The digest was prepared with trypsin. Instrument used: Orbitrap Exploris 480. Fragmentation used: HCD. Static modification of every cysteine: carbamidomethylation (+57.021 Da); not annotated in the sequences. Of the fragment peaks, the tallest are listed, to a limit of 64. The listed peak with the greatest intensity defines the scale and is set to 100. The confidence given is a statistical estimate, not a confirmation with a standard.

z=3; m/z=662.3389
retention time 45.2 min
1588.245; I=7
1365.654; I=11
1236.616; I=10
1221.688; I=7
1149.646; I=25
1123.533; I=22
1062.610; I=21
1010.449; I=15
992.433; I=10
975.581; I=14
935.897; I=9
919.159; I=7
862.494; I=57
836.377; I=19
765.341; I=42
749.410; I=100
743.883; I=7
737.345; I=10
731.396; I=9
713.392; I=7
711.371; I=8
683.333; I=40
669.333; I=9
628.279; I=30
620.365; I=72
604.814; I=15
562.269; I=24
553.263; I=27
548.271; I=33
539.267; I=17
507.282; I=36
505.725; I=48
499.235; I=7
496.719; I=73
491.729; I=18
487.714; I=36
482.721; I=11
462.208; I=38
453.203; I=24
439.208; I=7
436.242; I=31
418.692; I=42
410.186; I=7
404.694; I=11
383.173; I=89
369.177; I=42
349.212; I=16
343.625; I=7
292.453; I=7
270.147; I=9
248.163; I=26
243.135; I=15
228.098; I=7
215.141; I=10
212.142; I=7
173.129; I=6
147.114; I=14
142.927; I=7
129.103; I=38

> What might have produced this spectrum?
[Gln->pyro-Glu]-QGMKAEHASSLLELASTTK, confident

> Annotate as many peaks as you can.
| m/z | ion |
|---|---|
| 749.410 | y7 |
| 383.173 | b7 2+ |
| 496.719 | b10-H2O 2+ |
| 620.365 | y6 |
| 862.494 | y8 |
| 505.725 | b10 2+ |
| 418.692 | b8 2+ |
| 765.341 | b7 |
| 683.333 | b13 2+ |
| 462.208 | b9 2+ |
| 129.103 | y1-H2O |
| 507.282 | y5 |
| 436.242 | y4 |
| 628.279 | b6 |
| 553.263 | b11-H2O 2+ |
| 248.163 | y2 |
| 1149.646 | y11 |
| 562.269 | b11 2+ |
| 453.203 | b9-H2O 2+ |
| 1123.533 | b11 |
| 1062.610 | y10 |
| 836.377 | b8 |
| 349.212 | y3 |
| 243.135 | internal-LE |
| 1010.449 | b10 |
| 975.581 | y9 |
| 147.114 | y1 |
| 1365.654 | b13 |
| 215.141 | internal-LE-CO |
| 737.345 | a7 |
| 992.433 | b10-H2O |
| 1236.616 | b12 |
| 731.396 | y7-H2O |
| 410.186 | b4-H2O |
| 499.235 | b5 |